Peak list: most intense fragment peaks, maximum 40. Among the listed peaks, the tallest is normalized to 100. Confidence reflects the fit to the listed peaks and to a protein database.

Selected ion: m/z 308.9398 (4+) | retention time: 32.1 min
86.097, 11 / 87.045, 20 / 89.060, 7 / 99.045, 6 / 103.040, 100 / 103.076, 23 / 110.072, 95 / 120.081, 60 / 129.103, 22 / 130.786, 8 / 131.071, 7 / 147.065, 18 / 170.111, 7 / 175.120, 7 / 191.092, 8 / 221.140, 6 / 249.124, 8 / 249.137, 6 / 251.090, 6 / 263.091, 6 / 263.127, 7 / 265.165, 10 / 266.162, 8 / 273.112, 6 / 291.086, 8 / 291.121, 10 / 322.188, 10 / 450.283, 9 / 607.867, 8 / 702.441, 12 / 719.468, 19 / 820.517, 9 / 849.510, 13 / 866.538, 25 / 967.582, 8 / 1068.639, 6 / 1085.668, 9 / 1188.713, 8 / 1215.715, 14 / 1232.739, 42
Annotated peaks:
ion	m/z
y2 +RF	322.19
y3 +K	450.28
y5 +RI	719.47
y6 +F	866.54
y7 +T	967.58
b2 +HK	266.16
y5-NH3	702.44
y6-NH3	849.51
b2-NH3	249.14
prec	1232.74
int. TF	249.12
imm(L/I)	86.10
imm(H)	110.07
imm(F)	120.08
Top hit: HKTFRIKRF (0.99)
Monoisotopic mass: 1231.7302 Da; Precursor mass error: -0.1 ppm; Share of listed intensity explained: 49%; Bonds covered: 5 of 8; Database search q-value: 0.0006; Measured neutral mass: 1231.730 Da; Residues whose order the peaks leave open: H1-K2, R5-I6, R8-F9

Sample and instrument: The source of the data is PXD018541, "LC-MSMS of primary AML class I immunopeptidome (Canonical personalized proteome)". The origin of the sample is Homo sapiens. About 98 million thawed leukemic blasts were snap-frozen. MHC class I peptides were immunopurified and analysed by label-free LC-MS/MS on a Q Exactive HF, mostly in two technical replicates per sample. Sample conditions: material: leukemic blasts; clinical group: acute myeloid leukemia; extract: MHC class I peptides. These peptides were analyzed without prior protease digestion. Analysis was carried out on Q Exactive HF.